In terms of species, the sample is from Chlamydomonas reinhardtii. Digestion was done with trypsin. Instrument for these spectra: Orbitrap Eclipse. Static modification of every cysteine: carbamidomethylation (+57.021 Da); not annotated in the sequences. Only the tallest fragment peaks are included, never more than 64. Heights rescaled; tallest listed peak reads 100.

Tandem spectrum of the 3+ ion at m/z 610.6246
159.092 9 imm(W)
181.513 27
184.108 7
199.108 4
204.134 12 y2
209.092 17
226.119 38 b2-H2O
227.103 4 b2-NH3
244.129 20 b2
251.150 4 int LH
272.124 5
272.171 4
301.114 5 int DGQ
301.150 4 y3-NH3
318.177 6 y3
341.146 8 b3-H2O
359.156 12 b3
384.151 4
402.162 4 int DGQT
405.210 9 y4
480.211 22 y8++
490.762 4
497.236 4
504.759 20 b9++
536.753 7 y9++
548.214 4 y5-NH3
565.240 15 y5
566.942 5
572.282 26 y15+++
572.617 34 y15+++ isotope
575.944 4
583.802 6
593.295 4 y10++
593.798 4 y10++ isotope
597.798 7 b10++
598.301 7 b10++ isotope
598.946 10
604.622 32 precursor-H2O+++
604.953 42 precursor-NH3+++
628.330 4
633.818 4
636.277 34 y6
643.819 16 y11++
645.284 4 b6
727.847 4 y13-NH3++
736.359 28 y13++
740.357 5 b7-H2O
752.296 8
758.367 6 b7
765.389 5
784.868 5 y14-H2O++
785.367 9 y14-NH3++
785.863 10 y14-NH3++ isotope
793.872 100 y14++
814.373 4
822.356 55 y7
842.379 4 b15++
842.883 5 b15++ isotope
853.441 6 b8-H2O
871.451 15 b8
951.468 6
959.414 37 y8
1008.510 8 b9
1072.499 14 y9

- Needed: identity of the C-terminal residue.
  Lysine, i.e. K.

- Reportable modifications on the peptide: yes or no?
  No, none.

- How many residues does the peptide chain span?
  Length: 16 residues.

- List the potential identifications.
  DKDGQTLLHWACSNGK
Posterior probability: 99%